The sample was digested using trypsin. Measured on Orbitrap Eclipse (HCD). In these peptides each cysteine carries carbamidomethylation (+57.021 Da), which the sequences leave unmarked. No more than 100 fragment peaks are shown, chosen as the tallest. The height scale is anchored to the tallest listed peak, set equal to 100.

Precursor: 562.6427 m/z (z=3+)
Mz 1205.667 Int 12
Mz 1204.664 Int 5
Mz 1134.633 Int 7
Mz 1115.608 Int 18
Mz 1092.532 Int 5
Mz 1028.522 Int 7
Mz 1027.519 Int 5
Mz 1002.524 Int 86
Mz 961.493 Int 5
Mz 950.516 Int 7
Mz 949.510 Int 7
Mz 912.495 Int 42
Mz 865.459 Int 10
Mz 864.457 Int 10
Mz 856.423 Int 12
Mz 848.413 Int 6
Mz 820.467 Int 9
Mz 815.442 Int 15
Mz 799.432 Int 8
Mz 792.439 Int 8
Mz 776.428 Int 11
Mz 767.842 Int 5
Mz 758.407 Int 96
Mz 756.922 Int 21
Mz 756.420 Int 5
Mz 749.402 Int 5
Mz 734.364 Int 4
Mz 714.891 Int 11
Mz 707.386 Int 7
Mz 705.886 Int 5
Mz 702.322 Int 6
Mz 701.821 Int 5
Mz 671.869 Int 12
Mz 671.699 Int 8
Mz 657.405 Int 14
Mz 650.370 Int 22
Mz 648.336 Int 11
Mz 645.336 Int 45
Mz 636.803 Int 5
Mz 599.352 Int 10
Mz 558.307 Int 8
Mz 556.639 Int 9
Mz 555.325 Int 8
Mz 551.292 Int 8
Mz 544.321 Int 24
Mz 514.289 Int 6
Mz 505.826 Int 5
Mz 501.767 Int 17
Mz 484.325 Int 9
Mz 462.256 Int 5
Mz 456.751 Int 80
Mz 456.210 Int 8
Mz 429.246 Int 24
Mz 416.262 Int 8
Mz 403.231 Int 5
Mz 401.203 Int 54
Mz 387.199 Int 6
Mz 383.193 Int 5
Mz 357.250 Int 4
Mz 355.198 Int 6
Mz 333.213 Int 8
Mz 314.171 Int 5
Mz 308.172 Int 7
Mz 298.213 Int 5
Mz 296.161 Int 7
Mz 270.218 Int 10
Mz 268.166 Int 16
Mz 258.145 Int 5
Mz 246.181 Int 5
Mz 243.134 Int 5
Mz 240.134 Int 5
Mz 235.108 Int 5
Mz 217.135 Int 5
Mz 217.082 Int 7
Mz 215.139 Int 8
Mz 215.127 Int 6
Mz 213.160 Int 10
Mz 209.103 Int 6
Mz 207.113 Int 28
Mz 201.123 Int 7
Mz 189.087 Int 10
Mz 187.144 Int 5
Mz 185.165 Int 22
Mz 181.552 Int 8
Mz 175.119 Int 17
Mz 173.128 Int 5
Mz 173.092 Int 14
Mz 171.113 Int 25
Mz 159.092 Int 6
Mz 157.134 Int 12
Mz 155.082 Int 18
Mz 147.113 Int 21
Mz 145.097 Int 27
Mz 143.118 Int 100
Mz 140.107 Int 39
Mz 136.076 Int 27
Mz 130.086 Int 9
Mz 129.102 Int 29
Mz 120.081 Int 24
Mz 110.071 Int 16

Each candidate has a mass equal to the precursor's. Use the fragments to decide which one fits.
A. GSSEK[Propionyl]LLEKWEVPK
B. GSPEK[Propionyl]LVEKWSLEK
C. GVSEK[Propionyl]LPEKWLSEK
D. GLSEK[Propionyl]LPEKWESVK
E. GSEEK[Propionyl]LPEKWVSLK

D, i.e. GLSEK[Propionyl]LPEKWESVK. The number of matched b and y ions is 1 for A, 2 for B, 2 for C, 15 for D and 1 for E.

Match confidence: probable
Annotation:
129.102 → y1-18
130.086 → y1-17
143.118 → a2
147.113 → y1
159.092 → imm. W
171.113 → b2
240.134 → b3-18
246.181 → y2
258.145 → b3
333.213 → y3
355.198 → internal PEK
383.193 → internal SEK[Propionyl]-18
401.203 → internal SEK[Propionyl]
462.256 → y4
501.767 → y8(2+)
514.289 → internal LSEK[Propionyl]
556.639 → parent-18(3+)
558.307 → y9(2+)
648.336 → y5
650.370 → y10(2+)
705.886 → y11-18(2+)
714.891 → y11(2+)
749.402 → y12-18(2+)
758.407 → y12(2+)
776.428 → y6
1002.524 → y8
1115.608 → y9